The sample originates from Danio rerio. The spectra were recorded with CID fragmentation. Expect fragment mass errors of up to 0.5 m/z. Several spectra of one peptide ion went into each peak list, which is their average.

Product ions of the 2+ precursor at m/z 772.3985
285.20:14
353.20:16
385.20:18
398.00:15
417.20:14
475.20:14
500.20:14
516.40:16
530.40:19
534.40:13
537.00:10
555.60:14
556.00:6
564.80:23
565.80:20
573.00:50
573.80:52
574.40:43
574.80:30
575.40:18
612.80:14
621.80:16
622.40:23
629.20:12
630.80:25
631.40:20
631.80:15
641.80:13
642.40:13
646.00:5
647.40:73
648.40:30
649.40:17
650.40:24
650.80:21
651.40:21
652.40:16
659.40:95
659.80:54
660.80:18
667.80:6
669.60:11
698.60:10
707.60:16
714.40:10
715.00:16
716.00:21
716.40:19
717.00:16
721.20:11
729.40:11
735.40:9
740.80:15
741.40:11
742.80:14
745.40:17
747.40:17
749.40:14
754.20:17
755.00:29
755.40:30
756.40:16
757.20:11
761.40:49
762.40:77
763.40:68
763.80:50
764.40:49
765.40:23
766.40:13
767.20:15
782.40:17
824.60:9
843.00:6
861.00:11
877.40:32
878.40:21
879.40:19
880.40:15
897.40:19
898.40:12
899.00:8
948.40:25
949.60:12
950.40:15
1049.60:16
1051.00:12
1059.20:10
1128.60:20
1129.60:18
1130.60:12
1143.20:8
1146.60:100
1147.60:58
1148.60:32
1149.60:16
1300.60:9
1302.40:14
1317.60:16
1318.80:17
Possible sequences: {"ILGNPTADDMVNKR": "99%"}
Molecular formula: C64H110N20O22S | Calculated monoisotopic mass: 1542.7824 Da | Backbone bonds with an ion: 11 of 13 | Protein match: Myosin, light chain 1, alkali; skeletal, fast (myl1, Q6P0G6) | Taxon: Danio rerio
Peak labels:
417.20 y3
516.40 y4
647.40 y5
762.40 y6
877.40 y7
948.40 y8
1049.60 y9
1146.60 y10
573.80 y10^2
630.80 y11^2
1317.60 y12
659.40 y12^2
716.00 y13^2
782.40 b8
897.40 b9
285.20 y2-H2O
745.40 y6-NH3
1128.60 y10-H2O
1300.60 y12-NH3
650.40 b7-NH3
763.80 p-H2O^2
648.40 y5 iso1
878.40 y7 iso1
898.40 b9 iso1
949.60 y8 iso1
1129.60 y10-H2O iso1
1147.60 y10 iso1